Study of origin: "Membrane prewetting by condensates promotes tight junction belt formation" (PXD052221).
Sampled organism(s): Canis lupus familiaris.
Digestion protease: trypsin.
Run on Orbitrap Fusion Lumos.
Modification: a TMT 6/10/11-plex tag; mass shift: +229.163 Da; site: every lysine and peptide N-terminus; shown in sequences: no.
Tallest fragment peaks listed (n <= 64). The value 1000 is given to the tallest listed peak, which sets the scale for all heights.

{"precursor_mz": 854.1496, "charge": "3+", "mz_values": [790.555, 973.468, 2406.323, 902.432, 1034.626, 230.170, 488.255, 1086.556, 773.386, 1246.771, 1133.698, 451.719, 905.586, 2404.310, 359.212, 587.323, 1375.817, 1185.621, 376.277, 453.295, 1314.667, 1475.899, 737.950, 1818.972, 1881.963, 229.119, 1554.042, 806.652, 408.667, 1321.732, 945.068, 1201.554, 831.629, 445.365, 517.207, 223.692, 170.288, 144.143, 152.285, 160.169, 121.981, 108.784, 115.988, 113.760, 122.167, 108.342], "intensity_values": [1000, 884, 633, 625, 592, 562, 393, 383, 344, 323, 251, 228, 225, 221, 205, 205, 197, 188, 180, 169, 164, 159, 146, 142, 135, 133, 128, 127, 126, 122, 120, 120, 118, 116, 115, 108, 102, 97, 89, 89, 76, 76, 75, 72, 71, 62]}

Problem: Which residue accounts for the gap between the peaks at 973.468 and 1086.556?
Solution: The distance between the peaks is 113.088, which fits the residue mass of leucine or isoleucine (L/I), 113.084.

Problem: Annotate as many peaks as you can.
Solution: internal-EV (229.119) | tag ion (230.170) | b1 (359.212) | y1 (376.277) | y4(2+) (453.295) | b2 (488.255) | b3 (587.323) | y9(2+) (737.950) | b5 (773.386) | y3 (790.555) | b6 (902.432) | y4 (905.586) | b7 (973.468) | y5 (1034.626) | b8 (1086.556) | y6 (1133.698) | b9 (1185.621) | y7 (1246.771) | b10 (1314.667) | y8 (1375.817)

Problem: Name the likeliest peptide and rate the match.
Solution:
* EEVGEEAIVELVEN[Deamidated]GKK - 0.99

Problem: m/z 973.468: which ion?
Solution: m/z 973.468: b7, the first 7 residues (EEVGEEA), charge 1+.